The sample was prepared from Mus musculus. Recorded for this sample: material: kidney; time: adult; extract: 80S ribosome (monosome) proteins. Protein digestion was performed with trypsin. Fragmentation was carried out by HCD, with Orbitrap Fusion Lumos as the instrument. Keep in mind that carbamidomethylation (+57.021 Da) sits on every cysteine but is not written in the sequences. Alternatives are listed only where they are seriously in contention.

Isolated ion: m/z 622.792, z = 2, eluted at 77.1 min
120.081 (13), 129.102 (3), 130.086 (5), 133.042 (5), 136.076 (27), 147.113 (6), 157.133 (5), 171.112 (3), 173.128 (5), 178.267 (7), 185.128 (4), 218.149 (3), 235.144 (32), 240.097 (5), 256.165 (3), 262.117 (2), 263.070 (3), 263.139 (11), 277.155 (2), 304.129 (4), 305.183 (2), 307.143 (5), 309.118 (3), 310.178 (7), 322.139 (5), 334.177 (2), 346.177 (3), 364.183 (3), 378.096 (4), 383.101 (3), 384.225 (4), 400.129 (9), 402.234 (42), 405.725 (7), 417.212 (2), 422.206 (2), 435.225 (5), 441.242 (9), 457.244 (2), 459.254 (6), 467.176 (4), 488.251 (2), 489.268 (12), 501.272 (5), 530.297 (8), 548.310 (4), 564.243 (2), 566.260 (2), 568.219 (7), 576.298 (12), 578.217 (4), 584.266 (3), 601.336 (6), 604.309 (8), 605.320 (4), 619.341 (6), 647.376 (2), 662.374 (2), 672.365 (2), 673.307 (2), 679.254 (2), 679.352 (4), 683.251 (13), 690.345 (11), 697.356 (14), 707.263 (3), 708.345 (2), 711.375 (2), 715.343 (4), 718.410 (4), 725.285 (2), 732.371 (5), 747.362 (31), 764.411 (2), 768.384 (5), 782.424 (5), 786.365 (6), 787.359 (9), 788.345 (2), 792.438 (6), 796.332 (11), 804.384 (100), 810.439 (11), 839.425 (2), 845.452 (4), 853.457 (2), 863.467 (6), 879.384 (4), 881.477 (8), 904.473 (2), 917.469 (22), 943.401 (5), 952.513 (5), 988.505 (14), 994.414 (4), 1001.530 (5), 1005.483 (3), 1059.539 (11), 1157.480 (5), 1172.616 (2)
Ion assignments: 120.081 is imm. F | 129.102 is y1-H2O | 130.086 is y1-NH3 | 133.042 is imm. C(cam) | 136.076 is imm. Y | 147.113 is y1 | 240.097 is b2 | 310.178 is y2 | 383.101 is b3-NH3 | 400.129 is b3 | 457.244 is y3 | 604.309 is y4 | 715.343 is y5-NH3 | 732.371 is y5 | 788.345 is b6 | 845.452 is y6 | 1005.483 is y7
Top hit: [Gln->pyro-Glu]-QQCLQFFYK - good
Modifications: cyclisation to pyroglutamate on the N-terminus | Molecular formula: C59H81N13O15S | Matched intensity: 15% | Source protein: Meprin A subunit alpha (Mep1a, P28825) | Location: 340-348 | Protein's organism: Mus musculus | Observed mass: 1243.569 Da | Residues the ladder does not order: Q1-Q2